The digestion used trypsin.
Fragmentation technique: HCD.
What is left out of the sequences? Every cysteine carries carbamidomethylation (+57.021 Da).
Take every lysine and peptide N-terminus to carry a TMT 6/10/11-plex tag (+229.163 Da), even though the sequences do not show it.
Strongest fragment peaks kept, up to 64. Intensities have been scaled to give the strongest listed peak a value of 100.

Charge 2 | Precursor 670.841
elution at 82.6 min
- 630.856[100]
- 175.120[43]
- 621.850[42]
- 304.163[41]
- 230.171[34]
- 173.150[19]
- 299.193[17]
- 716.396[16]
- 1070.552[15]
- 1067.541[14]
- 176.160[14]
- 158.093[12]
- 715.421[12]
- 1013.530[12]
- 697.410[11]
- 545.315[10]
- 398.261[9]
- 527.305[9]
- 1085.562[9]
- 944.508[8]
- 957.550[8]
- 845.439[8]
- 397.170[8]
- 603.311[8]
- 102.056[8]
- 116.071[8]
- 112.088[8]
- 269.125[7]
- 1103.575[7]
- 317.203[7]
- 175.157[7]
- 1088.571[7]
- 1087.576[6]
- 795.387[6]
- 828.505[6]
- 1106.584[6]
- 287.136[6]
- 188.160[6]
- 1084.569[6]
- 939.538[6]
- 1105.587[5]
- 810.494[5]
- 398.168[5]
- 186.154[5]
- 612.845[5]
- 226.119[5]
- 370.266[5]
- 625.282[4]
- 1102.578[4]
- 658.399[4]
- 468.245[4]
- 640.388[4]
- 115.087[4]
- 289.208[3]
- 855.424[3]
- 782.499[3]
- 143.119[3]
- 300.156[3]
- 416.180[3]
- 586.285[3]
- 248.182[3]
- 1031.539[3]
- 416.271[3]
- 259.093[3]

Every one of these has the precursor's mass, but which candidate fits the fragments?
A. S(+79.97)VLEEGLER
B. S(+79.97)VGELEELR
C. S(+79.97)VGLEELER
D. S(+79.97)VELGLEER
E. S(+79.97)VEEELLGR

The answer is D, S(+79.97)VELGLEER.

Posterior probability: 99%
What each peak is: Imm-E at 102.06 | Imm-R-NH3 at 112.09 | y1-NH3 at 158.09 | y1 at 175.12 | intact tag at 230.17 | y2-NH3 at 287.14 | ELG internal at 300.16 | y2 at 304.16 | b1 at 397.17 | b2-H3PO4 at 398.26 | y3-NH3 at 416.18 | a2 at 468.25 | b3-H3PO4 at 527.31 | y5-NH3 at 586.29 | y5 at 603.31 | p-H3PO4²⁺ at 621.85 | b3 at 625.28 | b4-H3PO4 at 640.39 | b5-H3PO4 at 697.41 | y6 at 716.40 | b5 at 795.39 | b6-H3PO4 at 810.49 | y7 at 845.44 | b7-H3PO4 at 939.54 | y8 at 944.51